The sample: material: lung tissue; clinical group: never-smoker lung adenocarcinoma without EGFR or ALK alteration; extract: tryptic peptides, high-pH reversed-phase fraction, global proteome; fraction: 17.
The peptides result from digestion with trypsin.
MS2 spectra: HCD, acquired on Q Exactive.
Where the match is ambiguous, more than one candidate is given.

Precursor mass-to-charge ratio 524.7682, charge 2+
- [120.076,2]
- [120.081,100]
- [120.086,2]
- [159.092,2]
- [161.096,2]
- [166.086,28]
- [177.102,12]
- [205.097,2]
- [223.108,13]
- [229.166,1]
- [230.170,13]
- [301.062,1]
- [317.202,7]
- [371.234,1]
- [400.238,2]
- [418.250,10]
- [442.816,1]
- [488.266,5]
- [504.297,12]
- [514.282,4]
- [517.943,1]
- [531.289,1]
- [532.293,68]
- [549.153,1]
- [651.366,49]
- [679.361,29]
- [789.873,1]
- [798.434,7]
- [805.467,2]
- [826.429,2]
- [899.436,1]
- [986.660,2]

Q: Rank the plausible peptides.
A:
1) [TMT6plex]-STNFFGF (firm, 99%)

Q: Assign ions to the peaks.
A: immonium F at 120.081, y1 at 166.086, y2-H2O at 205.097, y2 at 223.108, cleaved tag at 230.170, b1 at 317.202, b2-H2O at 400.238, b2 at 418.250, a3 at 504.297, b3-H2O at 514.282, b3 at 532.293, a4 at 651.366, b4 at 679.361, a5 at 798.434, b5 at 826.429

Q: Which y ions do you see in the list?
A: y1 and y2.

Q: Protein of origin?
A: Diacylglycerol kinase alpha (DGKA, P23743), residues 727 to 733.